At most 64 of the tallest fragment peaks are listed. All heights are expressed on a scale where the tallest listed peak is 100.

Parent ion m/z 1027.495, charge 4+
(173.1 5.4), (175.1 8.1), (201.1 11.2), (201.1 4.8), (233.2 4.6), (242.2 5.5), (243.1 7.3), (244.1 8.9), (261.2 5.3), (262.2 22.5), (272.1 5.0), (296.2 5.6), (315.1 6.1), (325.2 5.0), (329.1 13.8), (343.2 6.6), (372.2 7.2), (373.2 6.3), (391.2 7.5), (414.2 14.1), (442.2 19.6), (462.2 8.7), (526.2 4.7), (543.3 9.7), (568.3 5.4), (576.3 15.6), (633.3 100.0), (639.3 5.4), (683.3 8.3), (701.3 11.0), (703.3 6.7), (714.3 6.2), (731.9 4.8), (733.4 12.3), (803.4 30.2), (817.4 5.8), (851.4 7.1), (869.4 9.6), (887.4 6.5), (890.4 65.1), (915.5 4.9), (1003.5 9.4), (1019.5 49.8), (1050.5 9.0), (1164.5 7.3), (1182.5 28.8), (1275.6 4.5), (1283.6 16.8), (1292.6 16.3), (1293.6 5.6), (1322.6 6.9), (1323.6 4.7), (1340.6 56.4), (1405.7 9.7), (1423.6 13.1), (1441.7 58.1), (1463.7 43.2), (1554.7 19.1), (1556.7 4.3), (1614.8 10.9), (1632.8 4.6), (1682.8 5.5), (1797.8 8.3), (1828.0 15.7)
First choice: no reliable match
Measured neutral mass: 4105.951 Da

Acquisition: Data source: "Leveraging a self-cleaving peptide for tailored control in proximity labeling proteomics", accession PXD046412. The sample was sourced from Homo sapiens. The sample: material: cells; extract: streptavidin pull-down of biotinylated proteins. The protease here was trypsin. Spectra from Q Exactive HF. Expect fragment mass errors of up to 0.5 m/z.